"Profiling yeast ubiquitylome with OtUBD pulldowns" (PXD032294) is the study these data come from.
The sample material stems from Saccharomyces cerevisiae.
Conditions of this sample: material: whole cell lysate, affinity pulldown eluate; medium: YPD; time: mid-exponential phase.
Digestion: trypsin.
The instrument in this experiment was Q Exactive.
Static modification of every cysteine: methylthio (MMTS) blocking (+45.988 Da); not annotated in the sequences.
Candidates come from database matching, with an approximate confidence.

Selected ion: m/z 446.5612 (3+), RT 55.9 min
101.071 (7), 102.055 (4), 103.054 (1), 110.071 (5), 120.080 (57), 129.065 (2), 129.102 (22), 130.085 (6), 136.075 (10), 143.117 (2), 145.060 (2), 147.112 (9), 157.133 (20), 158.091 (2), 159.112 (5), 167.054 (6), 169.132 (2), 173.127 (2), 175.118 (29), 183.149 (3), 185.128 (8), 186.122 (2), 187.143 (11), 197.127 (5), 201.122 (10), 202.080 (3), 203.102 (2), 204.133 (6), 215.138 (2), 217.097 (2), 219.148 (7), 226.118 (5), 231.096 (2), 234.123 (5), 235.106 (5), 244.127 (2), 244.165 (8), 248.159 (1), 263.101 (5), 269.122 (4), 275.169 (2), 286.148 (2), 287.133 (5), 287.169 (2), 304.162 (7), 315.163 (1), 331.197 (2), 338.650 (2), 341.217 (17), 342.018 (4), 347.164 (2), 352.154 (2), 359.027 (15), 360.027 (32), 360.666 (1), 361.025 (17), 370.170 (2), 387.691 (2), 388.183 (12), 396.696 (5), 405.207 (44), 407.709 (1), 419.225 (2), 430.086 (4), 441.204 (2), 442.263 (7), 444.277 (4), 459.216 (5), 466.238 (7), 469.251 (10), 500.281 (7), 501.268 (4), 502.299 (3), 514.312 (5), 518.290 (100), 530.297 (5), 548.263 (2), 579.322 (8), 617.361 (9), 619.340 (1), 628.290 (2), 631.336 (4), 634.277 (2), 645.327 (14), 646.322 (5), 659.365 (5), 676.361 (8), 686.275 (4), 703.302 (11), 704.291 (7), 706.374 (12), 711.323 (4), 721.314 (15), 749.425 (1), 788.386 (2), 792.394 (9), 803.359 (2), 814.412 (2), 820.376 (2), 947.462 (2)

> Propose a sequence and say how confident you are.
FDKENSVLTER (99%)

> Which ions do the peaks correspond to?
{"y1": 175.12, "y2": 304.16, "y3": 405.21, "y4": 518.29, "y5": 617.36, "y8": 947.46, "b2": 263.10, "b5": 634.28, "b6": 721.31, "b7": 820.38, "y1-NH3": 158.09, "y2-H2O": 286.15, "y2-NH3": 287.13, "y3-NH3": 388.18, "y4-H2O": 500.28, "y4-NH3": 501.27, "b6-H2O": 703.30, "b6-NH3": 704.29, "b6-H2O²⁺": 352.15, "b7-NH3": 803.36, "a2": 235.11, "internal-LT-CO": 187.14, "internal-LT-H2O": 197.13, "internal-NS": 202.08, "internal-TE-CO": 203.10, "internal-LT": 215.14, "internal-TE": 231.10, "internal-DK": 244.13, "internal-KENS": 459.22, "imm. E": 102.06, "imm. F": 120.08}